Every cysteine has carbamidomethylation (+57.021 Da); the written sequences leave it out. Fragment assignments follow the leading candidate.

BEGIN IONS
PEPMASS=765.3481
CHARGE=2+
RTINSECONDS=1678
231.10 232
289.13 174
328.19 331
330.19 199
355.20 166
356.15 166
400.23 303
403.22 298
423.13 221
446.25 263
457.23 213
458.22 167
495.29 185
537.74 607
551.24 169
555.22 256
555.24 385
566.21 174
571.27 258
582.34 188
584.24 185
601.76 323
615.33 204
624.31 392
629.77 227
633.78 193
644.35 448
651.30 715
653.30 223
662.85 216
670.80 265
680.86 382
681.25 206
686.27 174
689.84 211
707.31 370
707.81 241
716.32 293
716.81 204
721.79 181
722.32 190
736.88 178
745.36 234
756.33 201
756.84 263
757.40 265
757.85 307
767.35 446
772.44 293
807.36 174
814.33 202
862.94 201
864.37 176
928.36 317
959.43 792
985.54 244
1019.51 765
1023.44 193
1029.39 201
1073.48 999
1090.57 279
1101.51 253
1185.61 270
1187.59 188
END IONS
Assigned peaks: 959.43 (y8) | 1073.48 (y9) | 601.76 (y10++) | 651.30 (y11++) | 328.19 (b3) | 457.23 (b4) | 571.27 (b5) | 707.31 (y12-NH3++) | 756.33 (parent-H2O++) | 756.84 (parent-NH3++)
Shortlist:
1. VEVENPGHCDFVK, toss-up
Precursor neutral mass: 1528.682 Da

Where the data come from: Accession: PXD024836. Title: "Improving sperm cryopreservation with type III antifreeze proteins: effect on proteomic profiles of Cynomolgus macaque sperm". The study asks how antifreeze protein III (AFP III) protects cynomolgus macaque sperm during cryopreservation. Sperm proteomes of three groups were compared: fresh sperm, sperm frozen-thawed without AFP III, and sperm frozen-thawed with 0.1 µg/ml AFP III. The protease used was trypsin. The mass spectrometer used for acquisition was timsTOF Pro.